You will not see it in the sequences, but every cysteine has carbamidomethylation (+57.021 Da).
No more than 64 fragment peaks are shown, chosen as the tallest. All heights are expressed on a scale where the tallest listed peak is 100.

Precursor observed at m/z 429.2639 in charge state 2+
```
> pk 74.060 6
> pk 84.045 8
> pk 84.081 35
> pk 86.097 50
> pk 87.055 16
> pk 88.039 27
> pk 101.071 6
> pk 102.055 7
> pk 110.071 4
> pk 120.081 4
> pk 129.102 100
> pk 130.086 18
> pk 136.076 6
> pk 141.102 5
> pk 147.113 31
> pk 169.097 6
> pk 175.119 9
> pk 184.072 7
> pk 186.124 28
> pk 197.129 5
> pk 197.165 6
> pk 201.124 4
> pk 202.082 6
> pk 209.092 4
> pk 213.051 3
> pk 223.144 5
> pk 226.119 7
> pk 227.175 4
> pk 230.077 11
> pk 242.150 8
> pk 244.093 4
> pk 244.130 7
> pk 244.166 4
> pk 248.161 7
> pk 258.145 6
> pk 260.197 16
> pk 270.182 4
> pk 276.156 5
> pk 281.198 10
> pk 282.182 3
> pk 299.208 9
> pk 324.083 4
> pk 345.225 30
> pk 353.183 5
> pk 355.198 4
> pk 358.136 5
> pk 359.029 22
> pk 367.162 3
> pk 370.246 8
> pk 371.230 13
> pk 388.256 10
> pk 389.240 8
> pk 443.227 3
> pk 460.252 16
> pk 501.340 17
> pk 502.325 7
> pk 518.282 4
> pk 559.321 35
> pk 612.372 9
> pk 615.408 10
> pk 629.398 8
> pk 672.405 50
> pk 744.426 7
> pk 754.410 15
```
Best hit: GKLVN(+0.98)GLR 99%
Modified residues: deamidation on N5 | Molecular formula: C37H68N12O11 | Explained intensity: 35% | Backbone bonds with an ion: 5 of 7
Peak annotations: imm K-NH3 (84.081) | imm L/I (86.097) | b2-NH3 (169.097) | y1 (175.119) | b2 (186.124) | b3-H2O (281.198) | b3-NH3 (282.182) | b3 (299.208) | y3 (345.225) | y4-NH3 (443.227) | y4 (460.252) | y5 (559.321) | y6 (672.405)

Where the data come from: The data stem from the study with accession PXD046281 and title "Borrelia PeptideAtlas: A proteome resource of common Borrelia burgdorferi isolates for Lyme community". Origin (species): Borreliella burgdorferi. Recorded for this sample: run type: fraction series; strain: B31-5A4; extract: total proteome, high pH reversed-phase fractionation; fraction: fraction 6.